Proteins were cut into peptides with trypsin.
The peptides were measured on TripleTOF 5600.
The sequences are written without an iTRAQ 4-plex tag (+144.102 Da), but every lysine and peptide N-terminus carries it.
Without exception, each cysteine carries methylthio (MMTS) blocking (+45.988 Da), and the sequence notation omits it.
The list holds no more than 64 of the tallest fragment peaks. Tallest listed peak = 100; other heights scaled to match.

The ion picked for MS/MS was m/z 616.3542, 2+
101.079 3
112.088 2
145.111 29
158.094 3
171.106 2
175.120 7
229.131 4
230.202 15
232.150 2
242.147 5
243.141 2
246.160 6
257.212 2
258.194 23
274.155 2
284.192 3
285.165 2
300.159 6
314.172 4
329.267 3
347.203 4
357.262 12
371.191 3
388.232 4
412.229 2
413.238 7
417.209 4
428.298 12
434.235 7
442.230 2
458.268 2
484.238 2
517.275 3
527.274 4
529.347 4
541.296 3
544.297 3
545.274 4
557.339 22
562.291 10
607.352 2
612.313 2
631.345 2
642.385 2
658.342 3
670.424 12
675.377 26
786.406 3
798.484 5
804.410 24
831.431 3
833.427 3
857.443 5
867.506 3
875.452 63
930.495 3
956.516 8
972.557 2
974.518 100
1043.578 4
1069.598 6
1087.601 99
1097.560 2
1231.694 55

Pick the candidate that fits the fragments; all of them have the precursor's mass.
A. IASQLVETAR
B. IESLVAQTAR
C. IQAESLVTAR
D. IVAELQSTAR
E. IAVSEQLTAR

D = IVAELQSTAR. Tally of matched b and y ions: 5 for A, 5 for B, 5 for C, 15 for D and 7 for E.

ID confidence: high
Interpreted peaks: 175.12 (y1) | 246.16 (y2) | 347.20 (y3) | 434.24 (y4) | 562.29 (y5) | 675.38 (y6) | 804.41 (y7) | 875.45 (y8) | 974.52 (y9) | 258.19 (b1) | 357.26 (b2) | 428.30 (b3) | 557.34 (b4) | 670.42 (b5) | 798.48 (b6) | 158.09 (y1-NH3) | 229.13 (y2-NH3) | 417.21 (y4-NH3) | 545.27 (y5-NH3) | 658.34 (y6-NH3) | 786.41 (y7-H2O) | 857.44 (y8-H2O) | 956.52 (y9-H2O) | 867.51 (b7-H2O) | 230.20 (a1) | 329.27 (a2) | 529.35 (a4) | 607.35 (p-H2O^2+) | 314.17 (internal-AEL) | 371.19 (internal-ELQ) | 413.24 (internal-VAEL) | 442.23 (internal-AELQ) | 112.09 (imm(R-NH3))